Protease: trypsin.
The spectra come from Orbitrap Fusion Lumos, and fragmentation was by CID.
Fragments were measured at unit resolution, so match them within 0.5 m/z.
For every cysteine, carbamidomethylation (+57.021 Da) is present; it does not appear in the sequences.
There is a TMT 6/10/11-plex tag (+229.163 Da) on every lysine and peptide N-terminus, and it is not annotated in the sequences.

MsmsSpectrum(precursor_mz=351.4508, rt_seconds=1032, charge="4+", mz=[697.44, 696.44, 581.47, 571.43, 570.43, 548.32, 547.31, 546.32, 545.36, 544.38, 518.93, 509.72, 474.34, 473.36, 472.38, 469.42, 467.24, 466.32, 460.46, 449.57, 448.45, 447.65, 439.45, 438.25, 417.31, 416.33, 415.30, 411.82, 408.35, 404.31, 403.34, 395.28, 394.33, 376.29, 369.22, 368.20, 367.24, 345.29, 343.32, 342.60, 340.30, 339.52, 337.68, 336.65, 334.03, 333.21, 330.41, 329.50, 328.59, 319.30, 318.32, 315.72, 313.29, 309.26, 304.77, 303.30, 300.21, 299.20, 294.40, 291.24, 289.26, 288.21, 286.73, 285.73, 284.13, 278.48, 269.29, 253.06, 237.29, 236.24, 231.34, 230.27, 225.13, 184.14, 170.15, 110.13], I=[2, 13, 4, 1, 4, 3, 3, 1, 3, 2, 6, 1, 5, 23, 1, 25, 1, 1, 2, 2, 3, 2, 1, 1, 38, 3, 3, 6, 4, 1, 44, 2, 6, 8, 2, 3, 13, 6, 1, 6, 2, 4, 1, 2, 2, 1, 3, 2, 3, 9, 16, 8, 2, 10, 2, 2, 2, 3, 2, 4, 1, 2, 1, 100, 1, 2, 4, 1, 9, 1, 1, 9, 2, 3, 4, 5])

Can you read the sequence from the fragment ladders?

Precursor neutral mass is 1401.774 Da (m/z 351.4508, charge state 4+).

The y series is read from the C-terminus and starts from water plus a proton (19.018):
y1 376.29: +357.27 = K(+229.16)
y2 473.36: +97.07 = P
y3 570.43: +97.07 = P
How far from the last y ion to MH+? 832.35 = an unresolved gap

b series, N-terminal end first, starting from the mass of a proton (1.007):
b1 367.24: +366.23 = H with the terminal +229.16
b3 581.47: +214.23 = perhaps D + V, or L/I + T (order unknown)
b4 696.44: +114.97 = D

Given the precursor mass, the b ion at 696.44 and the y ion at 570.43 break bonds that are 136.92 apart: H

Together the steps give H[214.23 Da]DHPPK, with each open stretch written as its mass.

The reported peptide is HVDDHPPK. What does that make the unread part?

VD weighs 214.095, for the gap of 214.23.
Its calculated mass is 1401.777 Da, and the precursor gives 1401.774.

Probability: 0.99
Ion assignments: 376.29 is y1; 473.36 is y2; 237.29 is y2^2+; 570.43 is y3; 285.73 is y3^2+; 411.82 is y5^2+; 469.42 is y6^2+; 518.93 is y7^2+; 367.24 is b1; 184.14 is b1^2+; 581.47 is b3; 696.44 is b4; 417.31 is b5^2+; 110.13 is imm. H; 368.20 is b1 isotope; 474.34 is y2 isotope; 571.43 is y3 isotope; 697.44 is b4 isotope